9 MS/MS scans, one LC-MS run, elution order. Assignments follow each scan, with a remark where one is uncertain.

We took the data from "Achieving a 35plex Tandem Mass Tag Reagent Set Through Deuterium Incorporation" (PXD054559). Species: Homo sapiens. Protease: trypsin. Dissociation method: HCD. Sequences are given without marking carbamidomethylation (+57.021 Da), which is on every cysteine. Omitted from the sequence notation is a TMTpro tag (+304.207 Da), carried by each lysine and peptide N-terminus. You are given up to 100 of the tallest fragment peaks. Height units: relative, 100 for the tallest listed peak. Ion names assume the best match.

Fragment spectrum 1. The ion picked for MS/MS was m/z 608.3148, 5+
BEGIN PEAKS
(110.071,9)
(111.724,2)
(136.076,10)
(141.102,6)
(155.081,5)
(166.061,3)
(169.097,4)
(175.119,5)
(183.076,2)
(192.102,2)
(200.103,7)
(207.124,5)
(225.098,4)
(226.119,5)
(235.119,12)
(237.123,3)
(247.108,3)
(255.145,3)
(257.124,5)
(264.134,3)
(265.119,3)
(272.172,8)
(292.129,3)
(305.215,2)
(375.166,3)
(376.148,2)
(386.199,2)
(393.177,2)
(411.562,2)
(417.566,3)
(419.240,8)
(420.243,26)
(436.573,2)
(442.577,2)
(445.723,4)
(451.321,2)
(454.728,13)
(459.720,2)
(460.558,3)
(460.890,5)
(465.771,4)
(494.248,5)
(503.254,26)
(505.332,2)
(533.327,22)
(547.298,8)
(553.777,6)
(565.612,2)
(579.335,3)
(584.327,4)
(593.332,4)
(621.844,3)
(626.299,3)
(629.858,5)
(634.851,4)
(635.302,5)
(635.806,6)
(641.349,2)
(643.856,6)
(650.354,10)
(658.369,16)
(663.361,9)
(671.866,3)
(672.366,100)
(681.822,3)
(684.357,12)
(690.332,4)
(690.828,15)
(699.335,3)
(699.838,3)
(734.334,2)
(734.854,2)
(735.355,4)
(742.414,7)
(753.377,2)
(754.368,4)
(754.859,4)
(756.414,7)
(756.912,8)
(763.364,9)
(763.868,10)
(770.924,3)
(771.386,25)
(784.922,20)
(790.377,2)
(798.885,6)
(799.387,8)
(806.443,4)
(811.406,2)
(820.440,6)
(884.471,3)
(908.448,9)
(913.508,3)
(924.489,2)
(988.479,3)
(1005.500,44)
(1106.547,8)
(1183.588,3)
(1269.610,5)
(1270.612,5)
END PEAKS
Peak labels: 672.366 (b11++), 1005.500 (y8+), 420.243 (b1+), 503.254 (y8++), 771.386 (y6+), 533.327 (b2+), 784.922 (b14++), 690.828 (y11-NH3++), 454.728 (y7++), 684.357 (y5+), 235.119 (PH internal), 763.868 (y13++ isotope), 136.076 (imm Y), 110.071 (imm H), 908.448 (y7+), 763.364 (y13++), 663.361 (b11-H2O++), 1106.547 (y9+), 272.172 (y2+), 547.298 (y4+), 799.387 (y14++ isotope), 419.240 (y3+), 756.912 (b13++ isotope), 200.103 (AQ internal), 756.414 (b13++), 141.102 (PA-CO internal), 820.440 (b15++), 553.777 (y9++), 643.856 (b10++), 798.885 (y14++), 155.081 (PG internal), 1270.612 (y10+ isotope), 257.124 (GAQ internal), 494.248 (y8-H2O++), 207.124 (PH-CO internal), 175.119 (y1+), 226.119 (GPA internal), 1269.610 (y10+), 593.332 (b9++), 584.327 (b9-H2O++), 445.723 (y7-H2O++), 169.097 (PA internal), 735.355 (y12++ isotope), 465.771 (b6++), 754.368 (y6-NH3+), 690.332 (y11-H2O++), 754.859 (y13-NH3++), 634.851 (b10-H2O++), 225.098 (HS internal), 699.838 (y11++ isotope), 255.145 (y2-NH3+), 626.299 (y10-H2O++), 247.108 (YT-H2O internal), 237.123 (YT-CO internal), 988.479 (y8-NH3+), 375.166 (QYT-H2O internal), 265.119 (YT internal), 264.134 (QY-CO internal), 699.335 (y11++), 913.508 (b6-NH3+), 884.471 (b16++), 292.129 (QY internal), 753.377 (y6-H2O+), 393.177 (QYT internal), 734.854 (y12++), 790.377 (y14-NH3++), 505.332 (a2+), 386.199 (y6++), 734.334 (PHSHQF internal), 305.215 (whole tag)
Likeliest peptide: DLPSGRPGTTGPAGAQYTPHSHQFPR selected as M+1
Certainty: almost certain

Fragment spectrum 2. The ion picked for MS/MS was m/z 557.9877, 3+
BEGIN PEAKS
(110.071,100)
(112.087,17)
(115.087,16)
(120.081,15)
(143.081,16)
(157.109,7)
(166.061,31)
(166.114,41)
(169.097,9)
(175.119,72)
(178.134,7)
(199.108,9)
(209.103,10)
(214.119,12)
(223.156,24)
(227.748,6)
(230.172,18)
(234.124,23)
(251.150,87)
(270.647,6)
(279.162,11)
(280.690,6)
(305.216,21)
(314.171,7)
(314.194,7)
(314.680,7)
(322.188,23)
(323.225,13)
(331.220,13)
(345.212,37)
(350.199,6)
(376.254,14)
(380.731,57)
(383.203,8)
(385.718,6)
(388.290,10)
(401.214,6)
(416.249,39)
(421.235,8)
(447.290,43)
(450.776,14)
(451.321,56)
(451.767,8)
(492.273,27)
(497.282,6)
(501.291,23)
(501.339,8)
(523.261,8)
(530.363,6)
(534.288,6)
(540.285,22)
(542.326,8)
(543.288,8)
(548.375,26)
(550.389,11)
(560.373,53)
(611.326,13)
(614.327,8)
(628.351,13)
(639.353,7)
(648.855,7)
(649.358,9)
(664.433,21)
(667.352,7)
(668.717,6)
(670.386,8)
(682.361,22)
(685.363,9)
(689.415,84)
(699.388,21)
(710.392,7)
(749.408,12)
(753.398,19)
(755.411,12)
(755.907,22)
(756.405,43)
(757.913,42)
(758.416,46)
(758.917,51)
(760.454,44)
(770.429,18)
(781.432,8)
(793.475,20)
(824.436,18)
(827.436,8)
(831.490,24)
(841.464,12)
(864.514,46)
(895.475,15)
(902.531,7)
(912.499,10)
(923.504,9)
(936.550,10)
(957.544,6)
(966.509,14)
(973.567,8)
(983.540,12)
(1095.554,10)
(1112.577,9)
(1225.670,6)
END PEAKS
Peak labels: 110.071 (imm H), 689.415 (b3+), 175.119 (y1+), 560.373 (b2+), 345.212 (b3++), 699.388 (b10++), 112.087 (imm R-NH3), 649.358 (b9++ isotope), 451.767 (b5++), 902.531 (b5+), 648.855 (b9++), 157.109 (y1-H2O+), 1225.670 (b8+), 280.690 (b2++)
Likeliest peptide: RVEVNGEHATVR selected as M+1
Certainty: less likely

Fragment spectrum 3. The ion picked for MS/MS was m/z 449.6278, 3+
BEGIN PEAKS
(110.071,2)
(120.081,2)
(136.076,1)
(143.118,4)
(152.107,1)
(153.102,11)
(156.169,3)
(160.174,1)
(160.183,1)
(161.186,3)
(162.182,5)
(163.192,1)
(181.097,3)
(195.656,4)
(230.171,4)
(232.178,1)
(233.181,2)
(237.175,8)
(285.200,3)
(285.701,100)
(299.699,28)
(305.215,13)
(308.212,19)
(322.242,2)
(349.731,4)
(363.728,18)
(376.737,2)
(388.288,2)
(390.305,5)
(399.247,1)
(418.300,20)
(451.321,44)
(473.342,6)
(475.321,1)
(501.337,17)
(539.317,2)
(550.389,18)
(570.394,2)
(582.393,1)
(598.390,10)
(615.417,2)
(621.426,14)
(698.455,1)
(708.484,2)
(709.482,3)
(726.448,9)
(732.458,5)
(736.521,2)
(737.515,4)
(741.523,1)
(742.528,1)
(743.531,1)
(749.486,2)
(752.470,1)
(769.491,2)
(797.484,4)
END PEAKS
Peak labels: 451.321 (y1+), 418.300 (b1+), 550.389 (y2+), 501.337 (b2+), 621.426 (y3+), 305.215 (whole tag), 598.390 (b3+), 726.448 (b4+), 473.342 (a2+), 732.458 (y4-NH3+), 390.305 (a1+), 797.484 (b5+), 769.491 (a5+), 570.394 (a3+), 749.486 (y4+), 698.455 (a4+)
Likeliest peptide: LT(-h2o)PQAVK
Certainty: highly likely

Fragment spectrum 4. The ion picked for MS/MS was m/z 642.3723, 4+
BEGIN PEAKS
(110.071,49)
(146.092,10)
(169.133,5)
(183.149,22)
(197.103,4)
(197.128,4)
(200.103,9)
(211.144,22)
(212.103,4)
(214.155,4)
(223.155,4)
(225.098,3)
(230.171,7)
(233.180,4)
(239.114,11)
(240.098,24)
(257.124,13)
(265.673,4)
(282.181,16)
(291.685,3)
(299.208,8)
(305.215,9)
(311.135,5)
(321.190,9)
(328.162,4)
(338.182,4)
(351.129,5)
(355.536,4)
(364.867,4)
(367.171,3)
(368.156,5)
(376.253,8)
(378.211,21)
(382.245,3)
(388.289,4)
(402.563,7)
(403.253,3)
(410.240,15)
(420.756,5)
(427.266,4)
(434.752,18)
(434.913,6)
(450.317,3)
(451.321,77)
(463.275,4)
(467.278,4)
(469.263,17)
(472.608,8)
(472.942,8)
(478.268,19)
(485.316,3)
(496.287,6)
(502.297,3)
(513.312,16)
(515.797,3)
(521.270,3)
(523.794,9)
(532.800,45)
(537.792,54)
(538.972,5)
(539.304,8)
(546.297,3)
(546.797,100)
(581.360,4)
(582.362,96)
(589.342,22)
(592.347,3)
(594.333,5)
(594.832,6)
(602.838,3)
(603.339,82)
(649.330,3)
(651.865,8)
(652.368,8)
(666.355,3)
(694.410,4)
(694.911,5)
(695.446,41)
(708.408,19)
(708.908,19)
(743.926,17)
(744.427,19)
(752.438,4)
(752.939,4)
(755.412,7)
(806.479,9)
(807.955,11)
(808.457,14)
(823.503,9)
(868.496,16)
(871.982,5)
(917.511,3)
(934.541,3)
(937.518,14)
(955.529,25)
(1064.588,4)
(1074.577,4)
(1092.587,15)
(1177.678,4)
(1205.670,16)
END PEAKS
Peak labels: 546.797 (b7++), 582.362 (y2+), 603.339 (b8++), 451.321 (y1+), 537.792 (b7-H2O++), 110.071 (imm H), 695.446 (y3+), 955.529 (b6+), 183.149 (IP-CO internal), 211.144 (IP internal), 378.211 (b4++), 478.268 (b6++), 708.908 (b10++ isotope), 744.427 (b11++ isotope), 708.408 (b10++), 434.752 (b5++), 743.926 (b11++), 469.263 (b6-H2O++), 1205.670 (b8+), 282.181 (PLA internal), 513.312 (b2+), 868.496 (b5+), 410.240 (PLAQ internal), 1092.587 (b7+), 808.457 (b12++ isotope), 937.518 (b6-H2O+), 257.124 (QQ internal), 807.955 (b12++), 200.103 (AQ internal), 321.190 (b3++), 806.479 (y4-NH3+), 823.503 (y4+), 305.215 (whole tag), 539.304 (b12+++ isotope), 376.253 (b1+), 472.942 (b10+++ isotope), 472.608 (b10+++), 652.368 (b9++ isotope), 651.865 (b9++), 755.412 (b4+), 402.563 (b8+++), 594.832 (b8-NH3++), 496.287 (b11+++), 434.913 (b9+++), 871.982 (b13++), 594.333 (b8-H2O++), 538.972 (b12+++), 1064.588 (a7+), 364.867 (b7+++), 1074.577 (b7-H2O+), 338.182 (LSH internal), 1177.678 (a8+), 197.103 (SH-CO internal), 328.162 (AQQ internal), 225.098 (SH internal), 485.316 (a2+), 666.355 (PLAQQQ internal), 934.541 (y5-NH3+), 291.685 (y2++)
Likeliest peptide: AHQNLSHIPLAQQQLMK selected as M+1
Certainty: almost certain

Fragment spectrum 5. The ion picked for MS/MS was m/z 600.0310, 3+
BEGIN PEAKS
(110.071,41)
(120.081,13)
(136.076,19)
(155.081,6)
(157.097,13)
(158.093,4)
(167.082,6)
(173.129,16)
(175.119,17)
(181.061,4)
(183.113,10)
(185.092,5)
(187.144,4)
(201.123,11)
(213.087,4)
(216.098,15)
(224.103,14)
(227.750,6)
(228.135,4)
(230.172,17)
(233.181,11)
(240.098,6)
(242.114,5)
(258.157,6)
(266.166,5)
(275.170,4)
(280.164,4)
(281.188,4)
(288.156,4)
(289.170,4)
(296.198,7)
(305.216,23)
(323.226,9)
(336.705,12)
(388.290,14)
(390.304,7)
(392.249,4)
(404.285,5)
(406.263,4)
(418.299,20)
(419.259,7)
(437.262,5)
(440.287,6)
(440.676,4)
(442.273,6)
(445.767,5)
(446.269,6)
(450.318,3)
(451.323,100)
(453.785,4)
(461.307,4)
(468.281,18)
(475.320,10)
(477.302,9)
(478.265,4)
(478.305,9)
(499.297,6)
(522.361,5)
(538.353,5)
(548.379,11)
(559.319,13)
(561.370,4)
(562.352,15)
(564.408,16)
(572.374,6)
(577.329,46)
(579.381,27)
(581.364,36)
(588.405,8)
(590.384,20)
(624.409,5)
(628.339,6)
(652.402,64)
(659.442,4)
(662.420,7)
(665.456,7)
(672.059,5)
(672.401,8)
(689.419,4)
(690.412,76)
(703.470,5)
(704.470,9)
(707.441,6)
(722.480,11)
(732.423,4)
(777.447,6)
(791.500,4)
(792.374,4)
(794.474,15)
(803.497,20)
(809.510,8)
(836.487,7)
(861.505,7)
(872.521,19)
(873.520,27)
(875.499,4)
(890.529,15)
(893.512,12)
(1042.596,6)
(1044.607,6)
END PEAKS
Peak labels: 451.323 (y1+), 690.412 (b4+), 652.402 (y9-H2O++), 577.329 (b3+), 579.381 (y2+), 873.520 (b6-H2O+ isotope), 305.216 (whole tag), 803.497 (b5+), 872.521 (b6-H2O+), 794.474 (y4+), 890.529 (b6+), 562.352 (y2-NH3+), 559.319 (b3-H2O+), 672.401 (b4-H2O+), 419.259 (b1+), 662.420 (a4+), 707.441 (y3+), 777.447 (y4-NH3+), 446.269 (y5-NH3++ isotope), 445.767 (y5-NH3++), 561.370 (y2-H2O+), 288.156 (SIS internal)
Likeliest peptide: NGTLISISQQK selected as M+1
Certainty: almost certain

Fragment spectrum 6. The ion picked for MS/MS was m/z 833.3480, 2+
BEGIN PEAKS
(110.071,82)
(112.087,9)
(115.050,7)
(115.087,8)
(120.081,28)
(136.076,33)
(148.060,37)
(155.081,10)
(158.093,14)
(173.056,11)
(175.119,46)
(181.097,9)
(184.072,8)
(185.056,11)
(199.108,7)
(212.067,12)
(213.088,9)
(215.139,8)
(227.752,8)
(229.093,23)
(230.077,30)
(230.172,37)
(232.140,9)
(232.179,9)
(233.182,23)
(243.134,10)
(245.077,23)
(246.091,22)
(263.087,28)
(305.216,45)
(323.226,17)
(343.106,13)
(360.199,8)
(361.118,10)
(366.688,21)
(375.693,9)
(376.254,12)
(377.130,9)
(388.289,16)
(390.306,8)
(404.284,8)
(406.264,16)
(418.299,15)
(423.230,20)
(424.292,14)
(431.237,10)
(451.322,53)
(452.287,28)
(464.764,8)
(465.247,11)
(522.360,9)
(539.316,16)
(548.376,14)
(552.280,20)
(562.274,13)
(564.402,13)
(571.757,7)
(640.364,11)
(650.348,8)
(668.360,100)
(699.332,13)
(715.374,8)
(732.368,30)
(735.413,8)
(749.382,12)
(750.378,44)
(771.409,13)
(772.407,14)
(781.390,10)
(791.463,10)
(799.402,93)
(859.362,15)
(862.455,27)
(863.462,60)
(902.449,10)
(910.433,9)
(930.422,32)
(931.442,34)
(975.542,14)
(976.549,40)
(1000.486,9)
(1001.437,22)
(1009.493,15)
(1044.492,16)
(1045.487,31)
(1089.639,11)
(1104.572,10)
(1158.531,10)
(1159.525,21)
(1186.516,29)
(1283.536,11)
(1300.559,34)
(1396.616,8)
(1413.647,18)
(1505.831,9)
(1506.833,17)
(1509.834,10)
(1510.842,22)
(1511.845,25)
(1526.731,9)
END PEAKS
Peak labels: 668.360 (b3+), 799.402 (b4+), 305.216 (whole tag), 148.060 (y1+), 230.077 (GGD internal), 120.081 (imm F), 452.287 (b1+), 263.087 (y2+), 245.077 (y2-H2O+), 246.091 (MGG internal), 539.316 (b2+), 1044.492 (b6+), 424.292 (a1+), 771.409 (a4+), 640.364 (a3+), 781.390 (b4-H2O+), 361.118 (MGGD internal), 1158.531 (b7+), 377.130 (y4+), 650.348 (b3-H2O+)
Likeliest peptide: FSEMMNNMGGDE
Certainty: almost certain

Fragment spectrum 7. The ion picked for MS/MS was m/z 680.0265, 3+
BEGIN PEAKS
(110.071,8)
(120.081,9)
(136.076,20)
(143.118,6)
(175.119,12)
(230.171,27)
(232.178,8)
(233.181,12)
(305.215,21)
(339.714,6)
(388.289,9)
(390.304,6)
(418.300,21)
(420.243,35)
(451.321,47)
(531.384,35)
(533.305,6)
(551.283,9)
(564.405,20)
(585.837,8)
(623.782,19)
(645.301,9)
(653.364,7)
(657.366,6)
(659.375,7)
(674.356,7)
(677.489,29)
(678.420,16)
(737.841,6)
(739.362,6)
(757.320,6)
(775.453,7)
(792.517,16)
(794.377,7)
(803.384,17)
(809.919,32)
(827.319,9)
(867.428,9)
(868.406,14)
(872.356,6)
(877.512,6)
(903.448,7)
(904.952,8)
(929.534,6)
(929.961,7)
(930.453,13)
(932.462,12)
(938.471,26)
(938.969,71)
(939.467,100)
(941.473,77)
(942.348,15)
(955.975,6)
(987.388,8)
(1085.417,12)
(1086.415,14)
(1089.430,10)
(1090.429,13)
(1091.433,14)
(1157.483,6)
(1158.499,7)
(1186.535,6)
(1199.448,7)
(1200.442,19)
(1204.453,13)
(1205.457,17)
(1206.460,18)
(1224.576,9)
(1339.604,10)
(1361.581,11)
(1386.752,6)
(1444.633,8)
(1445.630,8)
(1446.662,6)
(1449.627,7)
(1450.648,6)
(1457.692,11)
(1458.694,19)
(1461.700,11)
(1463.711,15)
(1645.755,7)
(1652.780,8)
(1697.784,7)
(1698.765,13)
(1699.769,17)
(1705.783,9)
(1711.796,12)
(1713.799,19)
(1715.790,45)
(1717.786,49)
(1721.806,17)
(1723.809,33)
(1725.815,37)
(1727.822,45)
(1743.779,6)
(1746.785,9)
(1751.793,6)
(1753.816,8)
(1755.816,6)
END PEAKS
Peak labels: 451.321 (y1+), 420.243 (b1+), 809.919 (y11++), 677.489 (y3+), 305.215 (whole tag), 564.405 (y2+), 792.517 (y4+), 868.406 (b5+), 1361.581 (b9+), 551.283 (b2+), 585.837 (y7++), 674.356 (precursor-NH3+++), 739.362 (b4+), 1386.752 (y9+), 929.534 (y5+)
Likeliest peptide: DMTSEQLDDILK with a sodium ion in place of a proton (+21.982 Da) (unlocalised)
Certainty: highly likely

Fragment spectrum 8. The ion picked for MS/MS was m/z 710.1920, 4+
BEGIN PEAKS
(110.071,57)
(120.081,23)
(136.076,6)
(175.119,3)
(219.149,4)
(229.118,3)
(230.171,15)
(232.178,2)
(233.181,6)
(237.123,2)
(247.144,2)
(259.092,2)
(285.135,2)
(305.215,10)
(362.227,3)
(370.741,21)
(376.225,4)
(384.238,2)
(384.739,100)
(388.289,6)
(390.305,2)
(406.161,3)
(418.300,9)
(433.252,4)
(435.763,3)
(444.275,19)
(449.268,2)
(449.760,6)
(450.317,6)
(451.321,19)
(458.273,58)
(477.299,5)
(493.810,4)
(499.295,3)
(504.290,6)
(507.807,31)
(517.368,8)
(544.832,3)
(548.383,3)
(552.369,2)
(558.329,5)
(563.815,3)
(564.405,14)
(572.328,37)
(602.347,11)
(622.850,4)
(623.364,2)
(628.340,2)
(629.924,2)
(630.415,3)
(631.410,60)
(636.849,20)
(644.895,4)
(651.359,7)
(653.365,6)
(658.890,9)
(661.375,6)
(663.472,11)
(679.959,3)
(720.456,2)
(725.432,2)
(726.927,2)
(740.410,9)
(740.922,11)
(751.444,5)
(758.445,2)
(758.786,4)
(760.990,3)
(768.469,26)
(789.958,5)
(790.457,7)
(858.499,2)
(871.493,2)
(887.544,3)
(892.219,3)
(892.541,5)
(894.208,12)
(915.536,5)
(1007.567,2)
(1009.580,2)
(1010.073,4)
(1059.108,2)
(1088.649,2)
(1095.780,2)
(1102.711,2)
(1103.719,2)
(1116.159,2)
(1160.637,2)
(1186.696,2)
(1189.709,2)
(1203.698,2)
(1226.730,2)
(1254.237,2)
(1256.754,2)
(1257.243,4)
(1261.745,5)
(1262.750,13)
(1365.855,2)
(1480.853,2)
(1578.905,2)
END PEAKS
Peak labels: 451.321 (y1+), 564.405 (y2+), 663.472 (y3+), 602.347 (b5++), 305.215 (whole tag), 740.410 (b7++), 658.890 (b6++), 790.457 (b8++ isotope), 136.076 (imm Y), 789.958 (b8++), 477.299 (b3++), 758.786 (b11+++ isotope), 760.990 (y7++), 548.383 (y4++), 725.432 (b10+++), 629.924 (y5++), 1578.905 (b8+), 1095.780 (y4+), 1203.698 (b5+), 758.445 (b11+++), 871.493 (b9++)
Likeliest peptide: KESYSIYVYKVLK selected as M+1
Certainty: highly likely

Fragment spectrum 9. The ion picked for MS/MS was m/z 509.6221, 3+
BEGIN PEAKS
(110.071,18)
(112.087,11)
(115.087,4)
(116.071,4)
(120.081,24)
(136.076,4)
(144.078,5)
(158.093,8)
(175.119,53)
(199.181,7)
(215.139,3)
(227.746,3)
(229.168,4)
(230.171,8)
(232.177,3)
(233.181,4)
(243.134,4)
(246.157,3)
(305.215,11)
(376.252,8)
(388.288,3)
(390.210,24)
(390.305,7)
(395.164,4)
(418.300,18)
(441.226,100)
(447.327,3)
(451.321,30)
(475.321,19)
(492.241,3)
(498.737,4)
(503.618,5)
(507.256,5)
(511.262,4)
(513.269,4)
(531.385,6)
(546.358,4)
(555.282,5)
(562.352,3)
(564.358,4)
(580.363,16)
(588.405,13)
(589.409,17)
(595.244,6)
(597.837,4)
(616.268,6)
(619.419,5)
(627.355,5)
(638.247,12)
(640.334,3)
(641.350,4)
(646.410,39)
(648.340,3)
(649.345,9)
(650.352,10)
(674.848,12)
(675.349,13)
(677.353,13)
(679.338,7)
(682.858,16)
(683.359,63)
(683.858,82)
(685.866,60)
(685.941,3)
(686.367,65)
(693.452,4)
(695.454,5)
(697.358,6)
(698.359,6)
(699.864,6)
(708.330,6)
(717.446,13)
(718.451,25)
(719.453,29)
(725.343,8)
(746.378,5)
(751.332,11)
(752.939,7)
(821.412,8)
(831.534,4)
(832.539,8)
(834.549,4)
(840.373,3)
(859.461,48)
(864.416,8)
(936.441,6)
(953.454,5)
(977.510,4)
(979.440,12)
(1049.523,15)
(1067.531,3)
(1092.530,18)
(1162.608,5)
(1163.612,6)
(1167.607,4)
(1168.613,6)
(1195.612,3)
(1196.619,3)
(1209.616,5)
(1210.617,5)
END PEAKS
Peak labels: 441.226 (y8++), 175.119 (y1+), 646.410 (b3+), 390.210 (y4+), 418.300 (b1+), 1092.530 (y10-NH3+), 638.247 (y6-NH3+), 979.440 (y9-NH3+), 751.332 (y7-NH3+), 305.215 (whole tag), 112.087 (imm R-NH3), 158.093 (y1-NH3+), 864.416 (y8-NH3+), 390.305 (a1+), 531.385 (b2+), 555.282 (y10++), 503.618 (precursor-H2O+++), 498.737 (y9++), 492.241 (LLNE(na) internal), 246.157 (y2+)
Likeliest peptide: ILDLLNEGSAR with a sodium ion in place of a proton (+21.982 Da) (unlocalised)
Certainty: more likely than not
Could also be: IGLDDEEK (less likely)